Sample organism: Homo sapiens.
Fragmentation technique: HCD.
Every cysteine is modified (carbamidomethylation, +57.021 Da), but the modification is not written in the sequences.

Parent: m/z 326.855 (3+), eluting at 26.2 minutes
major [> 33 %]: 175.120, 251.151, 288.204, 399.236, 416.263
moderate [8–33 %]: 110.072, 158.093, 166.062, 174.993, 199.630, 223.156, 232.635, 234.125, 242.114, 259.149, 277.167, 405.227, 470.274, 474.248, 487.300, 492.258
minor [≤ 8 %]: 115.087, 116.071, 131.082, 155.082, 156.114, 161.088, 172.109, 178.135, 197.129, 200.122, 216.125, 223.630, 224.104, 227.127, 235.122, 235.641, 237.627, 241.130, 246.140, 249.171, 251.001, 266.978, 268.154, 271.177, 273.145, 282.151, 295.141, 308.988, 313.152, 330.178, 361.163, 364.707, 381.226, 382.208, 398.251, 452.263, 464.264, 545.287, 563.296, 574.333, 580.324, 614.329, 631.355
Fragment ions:
mz,ion
251.15,b2
399.24,y3-17
288.20,y2
416.26,y3
175.12,y1
474.25,b5-18
110.07,imm. H
492.26,b5
158.09,y1-17
470.27,y4-17
223.16,a2
242.11,int(PGS)
487.30,y4
405.23,b4
313.15,int(PGSA)
631.36,y6
271.18,y2-17
398.25,y3-18
200.12,y3-17^2
235.12,int(HP)
155.08,int(PG)
224.10,int(PGS-18)
563.30,b6
545.29,b6-18
364.71,y7^2
574.33,y5
235.64,y4-17^2
237.63,b5-18^2
614.33,y6-17
282.15,b6^2
464.26,a5
273.15,b6-18^2
Call: LHPGSAQLR, very strong
PTMs: none
Formula: C42H71N15O12
Matched intensity: 72%
Residues whose order the peaks leave open: L1-H2